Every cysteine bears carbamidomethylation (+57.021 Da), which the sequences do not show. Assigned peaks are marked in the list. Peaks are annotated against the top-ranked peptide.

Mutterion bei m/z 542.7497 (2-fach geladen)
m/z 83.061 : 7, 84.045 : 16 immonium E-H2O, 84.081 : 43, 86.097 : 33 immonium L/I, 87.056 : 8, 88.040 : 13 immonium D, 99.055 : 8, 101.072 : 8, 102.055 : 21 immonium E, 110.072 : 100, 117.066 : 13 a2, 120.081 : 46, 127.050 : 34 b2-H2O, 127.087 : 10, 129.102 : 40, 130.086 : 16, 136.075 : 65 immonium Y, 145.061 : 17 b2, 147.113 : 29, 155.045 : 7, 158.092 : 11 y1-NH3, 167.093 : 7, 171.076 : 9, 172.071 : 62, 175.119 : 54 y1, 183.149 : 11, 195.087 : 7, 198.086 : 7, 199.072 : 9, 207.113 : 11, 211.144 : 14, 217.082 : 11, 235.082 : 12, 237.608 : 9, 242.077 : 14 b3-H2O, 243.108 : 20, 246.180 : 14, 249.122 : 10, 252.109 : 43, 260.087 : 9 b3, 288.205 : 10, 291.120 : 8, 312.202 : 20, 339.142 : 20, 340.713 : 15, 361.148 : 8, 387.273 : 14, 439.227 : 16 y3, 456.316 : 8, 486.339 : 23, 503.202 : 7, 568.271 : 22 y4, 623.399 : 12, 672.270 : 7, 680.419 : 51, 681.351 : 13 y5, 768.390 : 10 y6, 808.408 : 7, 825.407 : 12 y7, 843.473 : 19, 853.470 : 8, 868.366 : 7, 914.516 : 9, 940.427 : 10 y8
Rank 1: GSDGSLEYTR
Confidence in the match: firm
Close rivals: nothing close
PTMs: none
Chemical formula: C44H69N13O19
Theoretical neutral mass: 1083.4833 Da
Precursor error: +1.5 ppm
Backbone bonds with an ion: 7 of 9
Neutral mass: 1083.485 Da
Order not fixed by the main ion series: G1-S2, Y8-T9

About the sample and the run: The proteins were cleaved with trypsin. Instrument: Q Exactive, HCD.